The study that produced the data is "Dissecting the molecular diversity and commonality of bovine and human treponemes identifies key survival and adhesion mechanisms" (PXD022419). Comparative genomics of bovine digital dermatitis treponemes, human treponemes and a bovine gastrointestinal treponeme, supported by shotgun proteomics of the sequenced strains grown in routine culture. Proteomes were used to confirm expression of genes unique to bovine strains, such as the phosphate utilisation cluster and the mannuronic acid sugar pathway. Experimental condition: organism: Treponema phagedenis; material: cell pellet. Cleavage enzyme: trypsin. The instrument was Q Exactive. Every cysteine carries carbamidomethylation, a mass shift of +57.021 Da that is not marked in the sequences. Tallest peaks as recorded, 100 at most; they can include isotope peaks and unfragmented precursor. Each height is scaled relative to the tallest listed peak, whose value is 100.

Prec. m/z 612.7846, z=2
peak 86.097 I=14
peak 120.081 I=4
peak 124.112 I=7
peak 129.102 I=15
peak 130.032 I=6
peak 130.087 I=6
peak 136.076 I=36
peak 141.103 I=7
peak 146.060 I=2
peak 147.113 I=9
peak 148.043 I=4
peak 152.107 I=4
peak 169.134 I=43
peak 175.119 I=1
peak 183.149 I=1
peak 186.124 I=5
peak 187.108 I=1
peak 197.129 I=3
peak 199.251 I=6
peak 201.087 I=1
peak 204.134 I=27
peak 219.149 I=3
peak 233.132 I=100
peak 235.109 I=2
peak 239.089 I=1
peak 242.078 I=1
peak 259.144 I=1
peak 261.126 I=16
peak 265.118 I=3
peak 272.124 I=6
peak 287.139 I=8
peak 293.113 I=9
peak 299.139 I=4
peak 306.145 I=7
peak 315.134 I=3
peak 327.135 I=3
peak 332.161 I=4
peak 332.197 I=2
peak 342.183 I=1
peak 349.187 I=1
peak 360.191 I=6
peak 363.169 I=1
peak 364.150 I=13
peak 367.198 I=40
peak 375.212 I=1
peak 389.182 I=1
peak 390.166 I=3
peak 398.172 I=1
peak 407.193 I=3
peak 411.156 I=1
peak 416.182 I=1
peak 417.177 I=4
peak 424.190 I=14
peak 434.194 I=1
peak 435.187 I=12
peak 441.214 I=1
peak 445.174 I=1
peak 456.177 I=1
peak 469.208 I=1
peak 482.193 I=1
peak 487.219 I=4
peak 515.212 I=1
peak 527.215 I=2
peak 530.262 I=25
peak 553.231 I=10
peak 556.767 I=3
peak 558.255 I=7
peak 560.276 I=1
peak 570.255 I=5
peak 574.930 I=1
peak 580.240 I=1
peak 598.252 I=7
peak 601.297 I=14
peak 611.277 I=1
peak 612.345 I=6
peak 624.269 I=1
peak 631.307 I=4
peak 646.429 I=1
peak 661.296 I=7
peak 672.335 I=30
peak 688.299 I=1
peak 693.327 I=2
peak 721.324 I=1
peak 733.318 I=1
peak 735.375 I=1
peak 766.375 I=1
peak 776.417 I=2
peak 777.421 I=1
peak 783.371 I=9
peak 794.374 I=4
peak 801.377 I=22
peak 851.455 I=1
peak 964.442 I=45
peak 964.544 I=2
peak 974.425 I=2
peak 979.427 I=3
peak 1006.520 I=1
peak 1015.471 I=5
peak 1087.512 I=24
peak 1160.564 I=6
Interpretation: M[+15.9949]IYEAAYYGK
Estimated probability: 99%
Also possible: none
Modifications: oxidation on M1
Elemental formula: C57H81N11O17S
Intensity explained: 69%
Backbone bonds with an ion: 8 of 9
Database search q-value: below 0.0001
Observed mass: 1223.555 Da
Order not shown by the fragments: M1-I2
Ions assigned:
86.097	immonium L/I
129.102	y1-H2O
130.087	y1-NH3
136.076	immonium Y
147.113	y1
186.124	y2-H2O
187.108	y2-NH3
197.129	b2-CH4SO
201.087	int EA
204.134	y2
233.132	a2
235.109	int AY
261.126	b2
265.118	int YE-CO
272.124	int EAA
293.113	int YE
299.139	int YY-CO
306.145	int AAY
327.135	int YY
349.187	y3-H2O
360.191	b3-CH4SO
364.150	int YEA
367.198	y3
398.172	int AYY
424.190	b3
435.187	int YEAA
469.208	int AAYY
530.262	y4
553.231	b4
560.276	b5-CH4SO
601.297	y5
624.269	b5
631.307	b6-CH4SO
672.335	y6
783.371	y7-H2O
794.374	b7-CH4SO
801.377	y7
964.442	y8